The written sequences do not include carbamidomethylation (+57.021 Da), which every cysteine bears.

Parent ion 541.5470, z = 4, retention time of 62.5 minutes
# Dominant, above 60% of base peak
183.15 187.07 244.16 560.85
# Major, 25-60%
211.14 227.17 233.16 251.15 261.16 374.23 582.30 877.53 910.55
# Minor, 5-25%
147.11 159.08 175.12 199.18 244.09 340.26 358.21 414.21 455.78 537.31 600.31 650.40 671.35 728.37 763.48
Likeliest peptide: LHYSVAGEGEPLFLLHGVPK
Match confidence: high, 99%
Molecular formula: C102H155N25O27; Monoisotopic mass: 2162.1524 Da; Bond coverage: 12 of 19; Measured neutral mass: 2162.159 Da
Fragment ions: 147.11 [y1] | 244.16 [y2] | 537.31 [y5] | 650.40 [y6] | 763.48 [y7] | 910.55 [y8] | 455.78 [y8++] | 560.85 [y10++] | 374.23 [y10+++] | 251.15 [b2] | 414.21 [b3] | 600.31 [b5] | 671.35 [b6] | 728.37 [b7] | 582.30 [b5-H2O] | 159.08 [int(GE-CO)] | 183.15 [int(PL-CO)] | 187.07 [int(GE)] | 199.18 [int(LL-CO)] | 211.14 [int(PL)] | 227.17 [int(LL)] | 233.16 [int(LF-CO)] | 244.09 [int(GEG)] | 261.16 [int(LF)] | 358.21 [int(PLF)]

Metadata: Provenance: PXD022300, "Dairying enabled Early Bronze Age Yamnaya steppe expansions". Sample details: organism: Homo sapiens; material: dental calculus (ancient). Protease for the digest: trypsin. Data acquired on Q Exactive HF.